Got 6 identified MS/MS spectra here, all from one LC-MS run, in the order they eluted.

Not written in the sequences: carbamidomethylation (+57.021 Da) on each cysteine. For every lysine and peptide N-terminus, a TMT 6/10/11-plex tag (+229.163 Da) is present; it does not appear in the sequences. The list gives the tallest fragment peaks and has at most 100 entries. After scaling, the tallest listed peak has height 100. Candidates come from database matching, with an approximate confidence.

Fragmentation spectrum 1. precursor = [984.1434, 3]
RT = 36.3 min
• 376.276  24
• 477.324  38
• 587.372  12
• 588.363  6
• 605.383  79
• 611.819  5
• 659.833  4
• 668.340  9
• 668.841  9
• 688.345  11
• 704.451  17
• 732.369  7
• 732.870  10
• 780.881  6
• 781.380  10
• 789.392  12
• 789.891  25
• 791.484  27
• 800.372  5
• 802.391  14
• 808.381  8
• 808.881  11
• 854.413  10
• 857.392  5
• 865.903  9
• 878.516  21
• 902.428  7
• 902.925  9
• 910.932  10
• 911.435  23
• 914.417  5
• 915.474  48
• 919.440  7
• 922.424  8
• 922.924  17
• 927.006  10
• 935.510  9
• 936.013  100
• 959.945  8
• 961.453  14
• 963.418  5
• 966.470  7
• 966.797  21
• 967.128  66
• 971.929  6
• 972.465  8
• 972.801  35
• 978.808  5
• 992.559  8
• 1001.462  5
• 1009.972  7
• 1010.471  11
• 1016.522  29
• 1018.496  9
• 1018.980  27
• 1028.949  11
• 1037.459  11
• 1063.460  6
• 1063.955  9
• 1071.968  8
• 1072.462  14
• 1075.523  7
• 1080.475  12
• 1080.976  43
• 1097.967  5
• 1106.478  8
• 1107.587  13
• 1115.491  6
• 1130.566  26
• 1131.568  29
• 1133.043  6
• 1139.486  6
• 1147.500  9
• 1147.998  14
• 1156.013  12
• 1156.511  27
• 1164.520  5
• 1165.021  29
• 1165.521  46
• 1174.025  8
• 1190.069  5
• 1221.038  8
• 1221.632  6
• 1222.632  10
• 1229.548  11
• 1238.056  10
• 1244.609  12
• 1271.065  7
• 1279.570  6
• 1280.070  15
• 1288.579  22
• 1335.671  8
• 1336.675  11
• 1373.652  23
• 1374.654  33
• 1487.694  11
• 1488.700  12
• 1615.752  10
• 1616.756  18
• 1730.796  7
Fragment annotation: y1 376.276 | y2 477.324 | y3 605.383 | y4 704.451 | y5 791.484 | y6 878.516 | y7 992.559 | y8 1107.587 | y9 1221.632 | y10 1335.671 | y10(2+) 668.340 | y11(2+) 732.369 | y12(2+) 789.392 | y14(2+) 910.932 | b4 688.345 | b5 802.391 | b6 915.474 | b7 1016.522 | b8 1130.566 | b9 1244.609 | b10 1373.652 | b11 1487.694 | b12 1615.752 | y3-H2O 587.372 | y10-NH3(2+) 659.833 | y12-NH3(2+) 780.881 | y14-NH3(2+) 902.428 | y16-NH3(2+) 1009.972 | y10(2+) isotope 668.841 | y11(2+) isotope 732.870 | y12-NH3(2+) isotope 781.380 | y14-NH3(2+) isotope 902.925 | y16-NH3(2+) isotope 1010.471 | b8 isotope 1131.568 | y10 isotope 1336.675 | b10 isotope 1374.654 | b11 isotope 1488.700 | b12 isotope 1616.756
Peptide matches:
- TDQNNLTNNENQNNDNSSVQTK, 99%
Modifications: only the fixed ones | Molecular formula: C111[13C]8H194N36[15N]2O49 | Matched intensity: 43% | Bond coverage: 18 of 21 | Protein: tRNA (guanine(26)-N(2))-dimethyltransferase (PF3D7_1319300, Q8IEC3) | Organism: Plasmodium falciparum

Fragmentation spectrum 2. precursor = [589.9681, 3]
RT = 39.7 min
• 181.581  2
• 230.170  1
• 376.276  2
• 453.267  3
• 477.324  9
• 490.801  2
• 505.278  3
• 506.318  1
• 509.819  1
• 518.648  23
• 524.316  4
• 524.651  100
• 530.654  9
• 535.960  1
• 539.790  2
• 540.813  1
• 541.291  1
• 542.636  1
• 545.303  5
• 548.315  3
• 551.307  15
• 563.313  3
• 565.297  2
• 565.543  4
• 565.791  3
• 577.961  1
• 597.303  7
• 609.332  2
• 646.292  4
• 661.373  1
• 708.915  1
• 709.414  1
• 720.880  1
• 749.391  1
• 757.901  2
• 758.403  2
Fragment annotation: y1 376.276 | y2 477.324 | y6(2+) 609.332 | b5(2+) 505.278 | b7(2+) 646.292 | y4-H3PO4 661.373 | y5-H3PO4(2+) 509.819 | b3-H3PO4 453.267 | b6-H3PO4(2+) 539.790 | b7-H3PO4(2+) 597.303 | whole tag 230.170
Peptide matches:
- PGS[Phospho]TKS[Phospho]DTK, 90%
Modifications: phosphorylation on S3 and phosphorylation on S6 | Molecular formula: C61[13C]12H127N14[15N]3O28P2 | Matched intensity: 16% | Bond coverage: 4 of 8 | Protein: DNA/RNA-binding protein ALBA2 (ALBA2, Q8IDN4) | Organism: Plasmodium falciparum

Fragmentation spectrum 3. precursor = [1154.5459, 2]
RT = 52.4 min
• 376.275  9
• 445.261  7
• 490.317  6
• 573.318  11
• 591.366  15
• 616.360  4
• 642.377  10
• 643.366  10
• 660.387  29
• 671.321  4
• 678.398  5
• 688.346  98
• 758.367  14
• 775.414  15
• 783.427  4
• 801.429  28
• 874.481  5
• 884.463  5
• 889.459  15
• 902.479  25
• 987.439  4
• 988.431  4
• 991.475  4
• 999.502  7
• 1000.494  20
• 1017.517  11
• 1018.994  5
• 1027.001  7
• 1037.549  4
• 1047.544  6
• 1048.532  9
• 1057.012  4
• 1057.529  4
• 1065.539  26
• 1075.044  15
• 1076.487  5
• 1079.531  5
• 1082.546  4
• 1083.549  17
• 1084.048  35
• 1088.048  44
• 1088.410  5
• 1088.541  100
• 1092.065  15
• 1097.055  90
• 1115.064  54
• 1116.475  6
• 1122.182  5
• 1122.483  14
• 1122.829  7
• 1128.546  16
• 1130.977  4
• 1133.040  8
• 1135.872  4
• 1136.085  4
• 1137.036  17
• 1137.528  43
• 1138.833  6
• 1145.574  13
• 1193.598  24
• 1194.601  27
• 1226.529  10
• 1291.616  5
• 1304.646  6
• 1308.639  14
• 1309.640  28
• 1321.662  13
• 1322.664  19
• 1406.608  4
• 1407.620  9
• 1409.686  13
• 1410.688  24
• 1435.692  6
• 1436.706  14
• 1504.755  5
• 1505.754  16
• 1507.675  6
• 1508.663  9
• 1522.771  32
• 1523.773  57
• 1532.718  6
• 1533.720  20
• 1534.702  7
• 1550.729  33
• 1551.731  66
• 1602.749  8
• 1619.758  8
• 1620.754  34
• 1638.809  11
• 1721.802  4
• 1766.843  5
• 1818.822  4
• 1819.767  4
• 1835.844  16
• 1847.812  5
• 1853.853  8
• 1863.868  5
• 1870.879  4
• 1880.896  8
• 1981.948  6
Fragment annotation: y1 376.275 | y2 490.317 | y3 591.366 | y4 758.367 | y6 987.439 | y9 1406.608 | y10 1507.675 | y11 1620.754 | b2 445.261 | b3 573.318 | b4 688.346 | b5 801.429 | b6 902.479 | b7 1065.539 | b8 1193.598 | b9 1321.662 | b10 1435.692 | b11 1550.729 | y4-H3PO4 660.387 | y5-H3PO4 775.414 | y6-H3PO4 889.459 | y7-H3PO4 1017.517 | y8-H3PO4 1145.574 | y8-NH3 1226.529 | y9-H3PO4 1308.639 | y10-H3PO4 1409.686 | y11-H3PO4 1522.771 | y11-H2O 1602.749 | b4-NH3 671.321 | b5-H2O 783.427 | b6-H2O 884.463 | b7-H2O 1047.544 | b9-NH3 1304.646 | b11-H2O 1532.718 | b11-NH3 1533.720 | b12-H3PO4 1619.758 | a6 874.481 | a7 1037.549 | b8 isotope 1194.601 | b9 isotope 1322.664 | y11-H3PO4 isotope 1523.773
Peptide matches:
- TNQDLTYQQNDS[Phospho]TNK, 99%
Modifications: phosphorylation on S12 | Molecular formula: C87[13C]8H153N24[15N]2O38P | Matched intensity: 44% | Bond coverage: 13 of 14 | Protein: Uncharacterized protein (PF3D7_1251800, Q8I4R6) | Organism: Plasmodium falciparum

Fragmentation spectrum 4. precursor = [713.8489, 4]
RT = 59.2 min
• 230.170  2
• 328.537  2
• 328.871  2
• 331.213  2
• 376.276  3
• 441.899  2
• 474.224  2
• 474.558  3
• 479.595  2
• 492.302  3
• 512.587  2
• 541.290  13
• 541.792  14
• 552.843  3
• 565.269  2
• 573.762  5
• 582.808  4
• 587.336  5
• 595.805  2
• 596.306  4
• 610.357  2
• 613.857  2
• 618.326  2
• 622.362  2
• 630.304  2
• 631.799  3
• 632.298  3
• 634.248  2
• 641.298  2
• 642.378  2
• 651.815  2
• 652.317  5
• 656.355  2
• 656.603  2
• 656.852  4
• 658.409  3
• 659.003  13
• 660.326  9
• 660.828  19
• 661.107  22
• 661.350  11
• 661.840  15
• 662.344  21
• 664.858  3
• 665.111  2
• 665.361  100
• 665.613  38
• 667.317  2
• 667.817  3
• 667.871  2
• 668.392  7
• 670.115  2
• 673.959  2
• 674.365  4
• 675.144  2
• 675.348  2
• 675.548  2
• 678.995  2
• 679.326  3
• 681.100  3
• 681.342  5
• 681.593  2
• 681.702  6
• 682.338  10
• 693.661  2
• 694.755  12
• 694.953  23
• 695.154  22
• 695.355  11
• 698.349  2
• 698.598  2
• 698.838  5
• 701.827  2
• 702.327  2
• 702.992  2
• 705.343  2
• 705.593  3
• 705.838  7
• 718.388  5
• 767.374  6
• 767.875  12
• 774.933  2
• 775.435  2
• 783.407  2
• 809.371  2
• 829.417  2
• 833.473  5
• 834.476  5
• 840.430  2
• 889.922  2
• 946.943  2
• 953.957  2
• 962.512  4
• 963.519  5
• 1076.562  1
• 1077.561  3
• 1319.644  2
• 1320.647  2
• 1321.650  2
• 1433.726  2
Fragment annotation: y1 376.276 | y3(2+) 331.213 | y6(2+) 541.290 | y7(2+) 631.799 | y8(2+) 667.317 | y9(3+) 474.224 | y10(2+) 767.374 | b3 587.336 | b5 833.473 | b6 962.512 | b7 1076.562 | b9 1319.644 | y6-H3PO4(2+) 492.302 | y7-H3PO4(2+) 582.808 | y8-H3PO4(2+) 618.326 | y9-H3PO4(2+) 661.840 | y9-H2O(2+) 701.827 | y10-H3PO4(2+) 718.388 | b4-H2O 668.392 | whole tag 230.170 | y9(3+) isotope 474.558 | y6(2+) isotope 541.792 | y7(2+) isotope 632.298 | y9-H3PO4(2+) isotope 662.344 | y9-H2O(2+) isotope 702.327 | b9 isotope 1320.647 | b9 2nd isotope 1321.650
Peptide matches:
- QQTVFENNEISAT[Phospho]PRS[Phospho]ERK, 90%
Modifications: phosphorylation on T13 and phosphorylation on S16 | Molecular formula: C109[13C]8H194N32[15N]2O44P2 | Matched intensity: 22% | Bond coverage: 11 of 18 | Protein: DNA helicase (PF3D7_1211700, Q8I5T4) | Organism: Plasmodium falciparum

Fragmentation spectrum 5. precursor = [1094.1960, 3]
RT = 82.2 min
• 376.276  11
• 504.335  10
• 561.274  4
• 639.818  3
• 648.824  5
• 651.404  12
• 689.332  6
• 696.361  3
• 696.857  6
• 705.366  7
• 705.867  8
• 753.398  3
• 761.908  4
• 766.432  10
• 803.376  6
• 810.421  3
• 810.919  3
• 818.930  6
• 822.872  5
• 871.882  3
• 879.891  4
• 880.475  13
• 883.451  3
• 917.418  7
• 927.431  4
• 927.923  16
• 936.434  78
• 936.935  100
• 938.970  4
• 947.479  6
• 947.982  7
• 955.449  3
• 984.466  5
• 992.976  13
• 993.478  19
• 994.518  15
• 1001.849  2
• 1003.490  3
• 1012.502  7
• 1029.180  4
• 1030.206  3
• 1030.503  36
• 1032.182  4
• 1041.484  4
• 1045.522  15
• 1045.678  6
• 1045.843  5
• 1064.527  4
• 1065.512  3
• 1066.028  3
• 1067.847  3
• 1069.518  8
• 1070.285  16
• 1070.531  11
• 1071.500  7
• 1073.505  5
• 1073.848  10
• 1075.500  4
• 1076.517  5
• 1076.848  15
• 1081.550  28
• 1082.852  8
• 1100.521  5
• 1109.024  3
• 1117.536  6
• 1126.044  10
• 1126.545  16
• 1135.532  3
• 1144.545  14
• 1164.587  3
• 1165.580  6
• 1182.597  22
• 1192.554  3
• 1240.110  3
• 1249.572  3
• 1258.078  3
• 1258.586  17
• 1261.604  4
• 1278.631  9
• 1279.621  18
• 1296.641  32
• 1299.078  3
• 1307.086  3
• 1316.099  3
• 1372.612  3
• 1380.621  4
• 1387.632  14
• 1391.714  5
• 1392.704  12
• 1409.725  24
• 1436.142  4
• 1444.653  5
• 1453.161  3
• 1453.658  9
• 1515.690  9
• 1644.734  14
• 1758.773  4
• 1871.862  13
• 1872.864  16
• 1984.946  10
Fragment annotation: y1 376.276 | y2 504.335 | y3 651.404 | y4 766.432 | y5 880.475 | y6 994.518 | y7 1081.550 | y8 1182.597 | y9 1296.641 | y9(2+) 648.824 | y10 1409.725 | y10(2+) 705.366 | y11(2+) 761.908 | y12(2+) 818.930 | y13(2+) 883.451 | y14(2+) 947.479 | y17(2+) 1126.044 | b3 561.274 | b4 689.332 | b5 803.376 | b6 917.418 | b7 1030.503 | b8 1144.545 | b9 1258.586 | b10 1387.632 | b11 1515.690 | b12 1644.734 | b13 1758.773 | b14 1871.862 | b15 1984.946 | y7-NH3 1064.527 | y8-H2O 1164.587 | y8-NH3 1165.580 | y9-H2O 1278.631 | y9-NH3 1279.621 | y9-H2O(2+) 639.818 | y10-H2O 1391.714 | y10-NH3 1392.704 | y10-H2O(2+) 696.361 | y10-NH3(2+) 696.857 | y11-NH3(2+) 753.398 | y12-NH3(2+) 810.421 | y14-NH3(2+) 938.970 | y15-NH3(2+) 1003.490 | y17-NH3(2+) 1117.536 | b8-H2O 1126.545 | y10(2+) isotope 705.867 | y12-NH3(2+) isotope 810.919 | y14(2+) isotope 947.982 | b14 isotope 1872.864
Peptide matches:
- SEDQNNINNEQENILNTSNNDFQK, 99%
Modifications: only the fixed ones | Molecular formula: C129[13C]8H216N38[15N]2O53 | Matched intensity: 53% | Bond coverage: 21 of 23 | Protein: protein-serine/threonine phosphatase (PF3D7_1138500, Q8IHY0) | Organism: Plasmodium falciparum

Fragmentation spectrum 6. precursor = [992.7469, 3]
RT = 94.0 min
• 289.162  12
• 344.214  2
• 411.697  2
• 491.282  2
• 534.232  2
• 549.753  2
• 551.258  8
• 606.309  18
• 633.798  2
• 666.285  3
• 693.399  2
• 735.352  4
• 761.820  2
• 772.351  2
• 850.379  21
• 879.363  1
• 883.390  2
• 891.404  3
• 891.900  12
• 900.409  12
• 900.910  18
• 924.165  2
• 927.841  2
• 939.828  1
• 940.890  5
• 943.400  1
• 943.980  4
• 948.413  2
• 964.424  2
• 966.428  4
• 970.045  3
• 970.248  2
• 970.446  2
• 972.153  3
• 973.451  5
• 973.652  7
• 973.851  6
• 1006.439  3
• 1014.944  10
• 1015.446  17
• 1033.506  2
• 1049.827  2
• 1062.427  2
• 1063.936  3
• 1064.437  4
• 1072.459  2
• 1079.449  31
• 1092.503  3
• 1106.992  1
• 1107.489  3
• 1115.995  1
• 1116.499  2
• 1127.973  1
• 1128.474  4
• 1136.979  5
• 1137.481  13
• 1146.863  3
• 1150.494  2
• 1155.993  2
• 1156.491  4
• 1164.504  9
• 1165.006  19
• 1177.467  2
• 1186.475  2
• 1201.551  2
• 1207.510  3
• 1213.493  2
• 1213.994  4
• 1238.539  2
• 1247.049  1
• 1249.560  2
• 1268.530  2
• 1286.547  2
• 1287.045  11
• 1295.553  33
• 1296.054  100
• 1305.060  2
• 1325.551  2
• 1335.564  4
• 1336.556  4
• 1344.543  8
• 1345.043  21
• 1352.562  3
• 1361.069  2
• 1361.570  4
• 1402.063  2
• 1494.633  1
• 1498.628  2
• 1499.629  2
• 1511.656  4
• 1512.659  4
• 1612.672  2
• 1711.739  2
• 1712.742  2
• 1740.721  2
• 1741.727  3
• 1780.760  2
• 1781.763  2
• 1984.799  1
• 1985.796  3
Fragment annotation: y2 289.162 | y4 551.258 | y5 666.285 | y6(2+) 411.697 | y8(2+) 549.753 | y16(2+) 1063.936 | b1 344.214 | b2 491.282 | b3 606.309 | b4 735.352 | b5 850.379 | b6 964.424 | b7 1079.449 | b8 1207.510 | b9 1335.564 | b10 1498.628 | b11 1612.672 | b12 1711.739 | b17(2+) 1213.493 | b19(2+) 1344.543 | y4-NH3 534.232 | y10-H3PO4(2+) 633.798 | y12-H3PO4(2+) 772.351 | y14-H3PO4(2+) 900.409 | y14-NH3(2+) 940.890 | y16-H3PO4(2+) 1014.944 | y17-H3PO4(2+) 1072.459 | y18-H3PO4(2+) 1136.979 | b7-NH3 1062.427 | b13-H3PO4 1780.760 | b16-H3PO4(2+) 1106.992 | b17-H3PO4(2+) 1164.504 | b19-H3PO4(2+) 1295.553 | y14-H3PO4(2+) isotope 900.910 | y16-H3PO4(2+) isotope 1015.446 | y16(2+) isotope 1064.437 | b16-H3PO4(2+) isotope 1107.489 | y18-H3PO4(2+) isotope 1137.481 | b17-H3PO4(2+) isotope 1165.006 | b17(2+) isotope 1213.994 | b19(2+) isotope 1345.043 | b10 isotope 1499.629 | b12 isotope 1712.742 | b13-H3PO4 isotope 1781.763
Peptide matches:
- NFDEDNDQQYNVS[Phospho]FERDFDNR, 99%
Modifications: phosphorylation on S13 | Molecular formula: C120[13C]4H176N34[15N]O49P | Matched intensity: 56% | Bond coverage: 17 of 20 | Protein: GYF domain-containing protein (PF3D7_0604500, C6KSP3) | Organism: Plasmodium falciparum

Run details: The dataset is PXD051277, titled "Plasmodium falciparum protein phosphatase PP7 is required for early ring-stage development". The sample comes from Plasmodium falciparum 3D7. Sample details: strain: 3D7 DiCre PP7-HA:loxP; material: schizonts (saponin-lysed parasite pellet); medium: RPMI 1640 with Albumax II in human erythrocytes; extract: SMOAC phosphopeptide enrichment, basic reversed-phase fractionation; tmt channels: vehicle (DMSO) vs rapamycin-induced PP7 disruption, 5 each; fraction: fraction 4. Proteins were digested with trypsin. For these measurements the instrument was Orbitrap Eclipse and fragmentation was done by CID.